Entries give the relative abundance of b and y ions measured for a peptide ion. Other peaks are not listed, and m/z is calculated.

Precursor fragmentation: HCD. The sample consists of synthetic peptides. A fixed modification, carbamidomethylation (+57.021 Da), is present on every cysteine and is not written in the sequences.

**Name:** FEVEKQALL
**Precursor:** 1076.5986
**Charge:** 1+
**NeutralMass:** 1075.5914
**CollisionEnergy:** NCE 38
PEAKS
277.118  100 "b2"; 376.187  23 "b3"; 505.229  6 "b4"; 761.383  13 "b6"; 832.420  6 "b7"

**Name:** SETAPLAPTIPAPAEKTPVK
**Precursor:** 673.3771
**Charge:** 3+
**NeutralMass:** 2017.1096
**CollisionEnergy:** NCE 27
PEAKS
147.113  5 "y1"; 217.082  29 "b2"; 318.130  19 "b3"; 389.167  9 "b4"; 435.258  14 "y8^2"; 519.303  14 "y10^2";
670.341  3 "b7"; 674.895  42 "y13^2"; 710.414  19 "y14^2"; 766.956  4 "y15^2"; 815.482  100 "y16^2"; 851.001  15 "y17^2";
869.509  9 "y8"; 901.525  14 "y18^2"; 940.546  2 "y9"; 1037.599  43 "y10"; 1348.783  12 "y13"

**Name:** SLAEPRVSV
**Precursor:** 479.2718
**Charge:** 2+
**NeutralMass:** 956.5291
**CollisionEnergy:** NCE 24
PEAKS
118.086  3 "y1"; 201.123  37 "b2"; 205.118  2 "y2"; 272.160  13 "b3"; 279.174  1 "y5^2"; 379.214  4 "y7^2";
401.203  7 "b4"; 435.756  2 "y8^2"; 557.341  45 "y5"; 686.383  16 "y6"; 753.425  3 "b7"; 757.420  100 "y7";
840.457  2 "b8"

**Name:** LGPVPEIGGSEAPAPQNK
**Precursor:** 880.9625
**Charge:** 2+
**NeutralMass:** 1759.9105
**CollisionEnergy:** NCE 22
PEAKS
147.113  6 "y1"; 268.166  14 "b3"; 367.234  55 "b4"; 486.267  20 "y4"; 654.357  24 "y6"; 697.849  66 "y14^2";
706.413  15 "b7"; 725.394  9 "y7"; 763.435  6 "b8"; 795.910  28 "y16^2"; 824.420  7 "y17^2"; 998.490  7 "y10";
1055.512  22 "y11"; 1107.568  7 "b12"; 1168.596  8 "y12"; 1275.658  19 "b14"; 1394.691  100 "y14"

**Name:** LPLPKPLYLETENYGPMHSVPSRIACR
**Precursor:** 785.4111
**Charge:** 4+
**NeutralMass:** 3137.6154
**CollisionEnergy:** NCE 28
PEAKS
175.119  9 "y1"; 211.144  44 "b2"; 324.228  12 "b3"; 394.877  3 "y10^3"; 430.232  4 "y7^2"; 461.792  4 "b8^2";
470.908  6 "y12^3"; 479.766  2 "y8^2"; 489.915  11 "y13^3"; 518.334  3 "b9^2"; 523.282  6 "y9^2"; 544.270  8 "y14^3";
549.376  4 "b5"; 582.284  8 "y15^3"; 582.855  6 "b10^2"; 591.812  12 "y10^2"; 625.298  2 "y16^3"; 633.379  4 "b11^2";
657.332  5 "y11^2"; 658.981  8 "y17^3"; 675.372  2 "y5"; 697.900  3 "b12^2"; 705.858  37 "y12^2"; 734.369  100 "y13^2";
754.922  4 "b13^2"; 759.513  4 "b7"; 815.901  36 "y14^2"; 836.453  3 "b14^2"; 864.090  9 "y22^3"; 872.922  46 "y15^2";
906.788  2 "y23^3"; 922.576  12 "b8"; 937.443  21 "y16^2"; 939.139  7 "y24^3"; 987.967  26 "y17^2"; 1035.660  6 "b9";
1047.540  3 "b18^2"; 1052.489  14 "y18^2"; 1109.031  6 "y19^2"; 1164.703  7 "b10"; 1190.562  5 "y20^2"; 1265.750  2 "b11";
1295.631  12 "y22^2"; 1508.836  2 "b13"

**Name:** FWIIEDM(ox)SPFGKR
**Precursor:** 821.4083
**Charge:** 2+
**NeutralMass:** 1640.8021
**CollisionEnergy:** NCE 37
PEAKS
175.119  14 "y1"; 303.214  2 "y2"; 334.155  100 "b2"; 360.235  5 "y3"; 419.716  1 "y7^2"; 447.239  12 "b3";
477.229  2 "y8^2"; 507.304  2 "y4"; 541.750  2 "y9^2"; 560.323  1 "b4"; 598.292  2 "y10^2"; 604.357  17 "y5";
654.834  2 "y11^2"; 691.389  12 "y6"; 838.424  10 "y7"; 953.451  10 "y8"; 1082.494  15 "y9"; 1195.578  15 "y10";
1308.662  6 "y11"